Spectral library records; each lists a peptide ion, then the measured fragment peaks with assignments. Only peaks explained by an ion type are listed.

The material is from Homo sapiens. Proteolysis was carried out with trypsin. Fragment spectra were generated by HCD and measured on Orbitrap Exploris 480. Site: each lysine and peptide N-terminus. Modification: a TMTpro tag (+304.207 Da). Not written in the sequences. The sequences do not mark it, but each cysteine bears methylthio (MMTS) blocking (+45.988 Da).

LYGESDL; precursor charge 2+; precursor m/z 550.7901
BEGIN PEAKS
  m/z: 136.076; I: 483; id: immonium Y
  m/z: 159.077; I: 57; id: internal GE-CO
  m/z: 175.071; I: 121; id: internal SD-CO
  m/z: 185.056; I: 31; id: internal SD-H2O
  m/z: 187.072; I: 180; id: internal GE
  m/z: 203.066; I: 205; id: internal SD
  m/z: 221.092; I: 60; id: internal YG
  m/z: 229.119; I: 74; id: y2-H2O+
  m/z: 247.129; I: 166; id: y2+
  m/z: 305.215; I: 327; id: cleaved tag
  m/z: 350.135; I: 26; id: internal YGE
  m/z: 390.304; I: 321; id: a1+
  m/z: 418.299; I: 999; id: b1+
  m/z: 553.368; I: 88; id: a2+
  m/z: 581.361; I: 305; id: b2+
  m/z: 638.384; I: 409; id: b3+
  m/z: 739.432; I: 118; id: a4+
  m/z: 767.426; I: 145; id: b4+
  m/z: 854.460; I: 27; id: b5+
  m/z: 969.485; I: 41; id: b6+
END PEAKS
Confidence in the match: 95%